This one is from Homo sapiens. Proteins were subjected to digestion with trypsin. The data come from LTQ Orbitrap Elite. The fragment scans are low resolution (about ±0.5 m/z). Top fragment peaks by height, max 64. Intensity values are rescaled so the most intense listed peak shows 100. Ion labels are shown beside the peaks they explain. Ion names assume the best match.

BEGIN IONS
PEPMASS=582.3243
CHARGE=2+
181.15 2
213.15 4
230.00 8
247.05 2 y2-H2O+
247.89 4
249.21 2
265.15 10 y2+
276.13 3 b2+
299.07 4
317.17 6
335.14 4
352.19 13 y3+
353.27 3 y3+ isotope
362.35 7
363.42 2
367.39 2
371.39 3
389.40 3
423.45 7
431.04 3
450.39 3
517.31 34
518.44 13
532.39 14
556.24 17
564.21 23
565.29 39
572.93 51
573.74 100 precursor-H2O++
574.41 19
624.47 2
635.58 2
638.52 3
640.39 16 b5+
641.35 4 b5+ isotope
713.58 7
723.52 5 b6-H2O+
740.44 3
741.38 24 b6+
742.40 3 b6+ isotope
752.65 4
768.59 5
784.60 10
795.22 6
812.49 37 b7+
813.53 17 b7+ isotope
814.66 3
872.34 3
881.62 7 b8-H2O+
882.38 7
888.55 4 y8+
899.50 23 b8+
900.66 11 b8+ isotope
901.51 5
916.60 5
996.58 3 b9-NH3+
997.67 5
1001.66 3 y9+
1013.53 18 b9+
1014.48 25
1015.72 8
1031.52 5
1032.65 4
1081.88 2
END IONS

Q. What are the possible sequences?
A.
1. R(+6)LSYNTASNK(+4) | 99%

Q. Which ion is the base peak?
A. The ion precursor-H2O++ accounts for m/z 573.74: the whole peptide after loss of water.

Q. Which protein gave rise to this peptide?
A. Large ribosomal subunit protein eL34 (RPL34, P49207), residues 10 to 19.

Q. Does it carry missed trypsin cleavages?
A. It has none.